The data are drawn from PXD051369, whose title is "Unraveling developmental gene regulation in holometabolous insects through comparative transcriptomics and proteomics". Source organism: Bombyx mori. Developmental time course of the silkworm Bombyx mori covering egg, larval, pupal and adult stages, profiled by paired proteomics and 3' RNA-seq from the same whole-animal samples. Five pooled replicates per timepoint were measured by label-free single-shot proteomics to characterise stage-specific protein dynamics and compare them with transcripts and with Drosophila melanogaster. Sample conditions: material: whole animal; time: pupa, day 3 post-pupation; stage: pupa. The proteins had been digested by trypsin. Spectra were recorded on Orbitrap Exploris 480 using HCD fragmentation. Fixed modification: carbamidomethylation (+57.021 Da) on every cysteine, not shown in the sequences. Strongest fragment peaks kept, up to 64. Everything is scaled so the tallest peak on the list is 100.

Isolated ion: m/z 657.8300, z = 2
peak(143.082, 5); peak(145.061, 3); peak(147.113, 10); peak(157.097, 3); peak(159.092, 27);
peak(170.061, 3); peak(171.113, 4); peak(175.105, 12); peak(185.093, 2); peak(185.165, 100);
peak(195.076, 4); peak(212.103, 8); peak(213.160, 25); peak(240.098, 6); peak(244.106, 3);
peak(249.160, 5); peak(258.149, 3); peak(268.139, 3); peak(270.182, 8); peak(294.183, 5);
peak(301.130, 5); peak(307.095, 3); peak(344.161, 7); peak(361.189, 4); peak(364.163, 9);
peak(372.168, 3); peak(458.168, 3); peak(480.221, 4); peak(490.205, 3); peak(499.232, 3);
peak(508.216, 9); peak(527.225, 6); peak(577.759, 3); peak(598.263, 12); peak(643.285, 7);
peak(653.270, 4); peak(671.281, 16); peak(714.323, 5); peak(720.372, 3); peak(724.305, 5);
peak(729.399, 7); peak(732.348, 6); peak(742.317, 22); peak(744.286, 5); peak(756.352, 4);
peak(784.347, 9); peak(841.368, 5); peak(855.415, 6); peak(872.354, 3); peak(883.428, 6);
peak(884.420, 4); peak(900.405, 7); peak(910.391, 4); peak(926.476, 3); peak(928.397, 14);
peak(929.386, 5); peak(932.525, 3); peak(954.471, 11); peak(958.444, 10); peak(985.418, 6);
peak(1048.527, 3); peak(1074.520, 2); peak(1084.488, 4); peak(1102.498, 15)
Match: VIGSPEHYAWGV (0.99)
Modifications: none
Chemical formula: C62H87N15O17
Monoisotopic mass: 1313.6404 Da
Backbone bonds with an ion: 8 of 11
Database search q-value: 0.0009
Specificity: one end was not made by the enzyme
Order taken from the database: V1-I2, P5-E6, G11-V12
Annotated peaks:
internal GS 145.06
y2-H2O 157.10
imm W 159.09
internal IG 171.11
y2 175.11
internal SP 185.09
a2 185.17
b2 213.16
internal WG 244.11
b3 270.18
internal HY 301.13
y3 361.19
internal PEH 364.16
internal HYA 372.17
internal PEHY 527.23
internal PEHYA 598.26
b7 720.37
y6 732.35
internal PEHYAW 784.35
b8 883.43
a9 926.48
b9 954.47
y8 958.44
y10-H2O 1084.49
y10 1102.50